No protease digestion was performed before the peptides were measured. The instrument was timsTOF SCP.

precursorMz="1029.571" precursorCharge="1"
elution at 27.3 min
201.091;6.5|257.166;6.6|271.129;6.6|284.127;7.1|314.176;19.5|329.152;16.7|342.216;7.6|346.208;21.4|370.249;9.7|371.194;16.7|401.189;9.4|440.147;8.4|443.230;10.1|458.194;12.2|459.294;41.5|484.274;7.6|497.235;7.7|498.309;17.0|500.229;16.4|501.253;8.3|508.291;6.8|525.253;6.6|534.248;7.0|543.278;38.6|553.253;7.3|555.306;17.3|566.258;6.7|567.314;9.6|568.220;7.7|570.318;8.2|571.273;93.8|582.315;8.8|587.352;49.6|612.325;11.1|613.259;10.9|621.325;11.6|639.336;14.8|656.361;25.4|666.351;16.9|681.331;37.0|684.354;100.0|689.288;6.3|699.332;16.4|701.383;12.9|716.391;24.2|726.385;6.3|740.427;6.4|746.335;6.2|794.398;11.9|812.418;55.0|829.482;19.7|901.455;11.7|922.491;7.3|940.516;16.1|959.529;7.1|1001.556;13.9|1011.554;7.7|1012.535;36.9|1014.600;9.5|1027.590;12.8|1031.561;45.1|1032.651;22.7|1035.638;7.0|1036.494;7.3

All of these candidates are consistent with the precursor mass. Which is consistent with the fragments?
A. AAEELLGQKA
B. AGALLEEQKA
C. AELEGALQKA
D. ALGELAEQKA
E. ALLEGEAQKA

Answer C: AELEGALQKA. b and y ions matched to peaks: 4 for A, 5 for B, 12 for C, 7 for D and 5 for E.

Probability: 99%
What each peak is: 684.35 [b7]; 571.27 [b6]; 812.42 [b8]; 587.35 [y6]; 459.29 [y4]; 543.28 [a6]; 1012.54 [precursor-NH3]; 656.36 [a7]; 716.39 [y7]; 346.21 [y3]; 829.48 [y8]; 314.18 [b3]; 666.35 [b7-H2O]; 371.19 [int LEGA]; 500.23 [b5]; 940.52 [b9]; 794.40 [b8-H2O]; 370.25 [int LQK]; 570.32 [y6-NH3]; 1011.55 [precursor-H2O]; 922.49 [b9-H2O]; 553.25 [b6-H2O]; 257.17 [int QK]; 201.09 [b2]